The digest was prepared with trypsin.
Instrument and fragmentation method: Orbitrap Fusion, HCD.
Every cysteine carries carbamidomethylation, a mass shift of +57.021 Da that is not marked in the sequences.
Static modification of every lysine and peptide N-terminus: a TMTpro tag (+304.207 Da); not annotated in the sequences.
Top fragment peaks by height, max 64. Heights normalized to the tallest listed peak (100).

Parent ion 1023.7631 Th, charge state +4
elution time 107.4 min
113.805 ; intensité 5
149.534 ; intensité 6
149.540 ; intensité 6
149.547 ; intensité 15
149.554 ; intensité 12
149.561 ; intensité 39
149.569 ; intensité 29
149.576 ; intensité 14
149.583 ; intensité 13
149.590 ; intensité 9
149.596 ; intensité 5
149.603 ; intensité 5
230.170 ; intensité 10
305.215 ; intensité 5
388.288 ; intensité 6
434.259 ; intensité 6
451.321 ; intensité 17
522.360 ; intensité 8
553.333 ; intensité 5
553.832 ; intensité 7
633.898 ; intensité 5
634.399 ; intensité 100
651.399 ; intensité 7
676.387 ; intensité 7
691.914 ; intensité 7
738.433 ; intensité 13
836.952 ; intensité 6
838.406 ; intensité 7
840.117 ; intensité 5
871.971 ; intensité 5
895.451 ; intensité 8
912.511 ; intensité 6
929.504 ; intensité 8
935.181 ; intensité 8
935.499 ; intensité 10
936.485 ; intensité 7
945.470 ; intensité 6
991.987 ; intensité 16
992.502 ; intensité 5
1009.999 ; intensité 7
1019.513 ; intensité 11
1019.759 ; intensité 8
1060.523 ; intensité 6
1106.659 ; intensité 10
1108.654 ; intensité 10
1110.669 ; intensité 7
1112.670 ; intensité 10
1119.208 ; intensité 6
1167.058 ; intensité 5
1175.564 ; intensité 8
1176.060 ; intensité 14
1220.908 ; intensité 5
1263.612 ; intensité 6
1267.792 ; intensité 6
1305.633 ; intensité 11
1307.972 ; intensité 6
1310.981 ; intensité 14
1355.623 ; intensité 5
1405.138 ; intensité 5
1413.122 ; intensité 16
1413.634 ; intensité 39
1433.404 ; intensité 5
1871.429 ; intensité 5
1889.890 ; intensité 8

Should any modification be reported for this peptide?
None to report.

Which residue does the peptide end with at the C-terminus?
K (lysine).

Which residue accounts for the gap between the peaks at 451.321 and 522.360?
A difference of 71.039 is observed; it matches alanine (A), residue mass 71.037.

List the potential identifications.
ELENRPQENTCITETTEACEDPKSEAK
Conf.: 0.99

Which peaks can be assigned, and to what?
{"intact tag": 305.215, "b1": 434.259, "y1": 451.321, "y2": 522.360, "y6²⁺": 634.399, "y3": 651.399, "b3": 676.387, "y7²⁺": 691.914, "y4": 738.433, "b11²⁺": 838.406, "y10²⁺": 871.971, "b5-NH3": 929.504, "y11²⁺": 936.485, "b13²⁺": 945.470, "b14²⁺": 1009.999, "parent-NH3⁴⁺": 1019.513, "parent-NH3⁴⁺+i": 1019.759, "b15²⁺": 1060.523, "b17-NH3²⁺": 1167.058, "b17²⁺": 1175.564, "b17²⁺+i": 1176.060, "y6": 1267.792, "b20²⁺": 1355.623, "b21²⁺": 1413.122, "b21²⁺+i": 1413.634}

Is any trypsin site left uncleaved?
Yes: after K23 (1 in all).

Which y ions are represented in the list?
y1, y2, y3, y4, y6, y7, y10 and y11.